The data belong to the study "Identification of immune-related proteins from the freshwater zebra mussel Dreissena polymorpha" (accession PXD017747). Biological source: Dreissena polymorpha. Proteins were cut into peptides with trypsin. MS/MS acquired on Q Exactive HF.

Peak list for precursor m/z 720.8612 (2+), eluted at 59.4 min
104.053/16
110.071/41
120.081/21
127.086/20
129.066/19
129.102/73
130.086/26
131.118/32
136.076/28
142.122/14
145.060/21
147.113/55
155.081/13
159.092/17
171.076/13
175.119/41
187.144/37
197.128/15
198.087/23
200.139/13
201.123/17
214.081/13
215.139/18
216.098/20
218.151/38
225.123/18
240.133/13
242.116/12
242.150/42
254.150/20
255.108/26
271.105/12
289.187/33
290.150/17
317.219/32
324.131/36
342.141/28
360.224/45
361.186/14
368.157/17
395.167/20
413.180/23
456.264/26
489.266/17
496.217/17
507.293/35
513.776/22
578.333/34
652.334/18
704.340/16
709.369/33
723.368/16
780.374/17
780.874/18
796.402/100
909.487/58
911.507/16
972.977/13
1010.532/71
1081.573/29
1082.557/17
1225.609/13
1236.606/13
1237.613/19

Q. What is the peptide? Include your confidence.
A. AGSGSATLSMAFAAAK (99%)

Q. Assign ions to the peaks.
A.
* 796.402 = y8
* 129.102 = y1-18
* 1010.532 = y10
* 909.487 = y9
* 147.113 = y1
* 360.224 = y4
* 218.151 = y2
* 187.144 = int TL-28
* 507.293 = y5
* 578.333 = y6
* 709.369 = y7
* 289.187 = y3
* 1081.573 = y11
* 342.141 = b5-18
* 255.108 = b4-18
* 130.086 = y1-17
* 413.180 = b6-18
* 198.087 = b3-18
* 120.081 = Imm-F
* 145.060 = int GS
* 216.098 = b3
* 129.066 = b2
* 215.139 = int TL
* 290.150 = int AFA
* 201.123 = y2-17
* 104.053 = Imm-M
* 197.128 = int TL-18
* 361.186 = int AFAA
* 200.139 = y2-18
Apparently also in the isolation window: IQVGTVHADPGMVQAYGDGLK, charge 3, m/z 719.36; its peaks: b2 242.150, y3 317.219, y5 489.266, y6 652.334, y7 723.368